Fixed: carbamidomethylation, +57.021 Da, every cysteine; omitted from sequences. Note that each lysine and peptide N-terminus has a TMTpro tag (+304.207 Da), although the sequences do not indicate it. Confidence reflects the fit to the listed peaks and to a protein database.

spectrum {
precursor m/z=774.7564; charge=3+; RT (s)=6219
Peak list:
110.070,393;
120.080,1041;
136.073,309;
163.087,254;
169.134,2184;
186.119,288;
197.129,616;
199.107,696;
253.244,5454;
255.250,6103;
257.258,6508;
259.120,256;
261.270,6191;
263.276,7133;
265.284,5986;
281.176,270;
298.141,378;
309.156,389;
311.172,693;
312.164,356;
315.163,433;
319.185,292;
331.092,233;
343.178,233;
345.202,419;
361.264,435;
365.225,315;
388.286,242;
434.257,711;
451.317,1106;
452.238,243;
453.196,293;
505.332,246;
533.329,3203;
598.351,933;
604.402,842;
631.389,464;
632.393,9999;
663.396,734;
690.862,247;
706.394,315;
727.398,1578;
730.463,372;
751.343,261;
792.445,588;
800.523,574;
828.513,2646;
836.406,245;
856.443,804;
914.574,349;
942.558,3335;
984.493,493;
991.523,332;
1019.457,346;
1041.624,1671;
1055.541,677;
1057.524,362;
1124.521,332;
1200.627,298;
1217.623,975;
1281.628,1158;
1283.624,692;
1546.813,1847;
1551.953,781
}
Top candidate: EVVPVNVPEAQEEM(+15.99)K
Certainty: 99%
Precursor error: +1.7 ppm
Intensity explained: 37%
Neutral mass: 2321.247 Da
Interpreted peaks:
632.393,b3
942.558,b6
533.329,b2
828.513,b5
1041.624,b7
727.398,y3
1281.628,y8
451.317,y1
598.351,y2
604.402,a3
856.443,y4
663.396,y3-CH4SO
434.257,b1
311.172,internal-PVN
1055.541,y6
792.445,y4-CH4SO
800.523,a5
984.493,y5
298.141,internal-PEA
690.862,y9^2+
505.332,a2

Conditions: The specimen is from Cricetulus griseus. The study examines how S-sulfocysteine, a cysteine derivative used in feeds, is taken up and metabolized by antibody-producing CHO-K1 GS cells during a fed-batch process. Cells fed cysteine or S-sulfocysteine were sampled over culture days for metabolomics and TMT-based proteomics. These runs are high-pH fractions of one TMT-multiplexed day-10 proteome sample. Sample conditions: run type: fraction series; strain: CHO-K1 GS; material: cells; extract: tryptic peptides, high pH reversed-phase fraction; fraction: fraction 2. Protease for the digest: trypsin. Spectrometer: timsTOF Pro.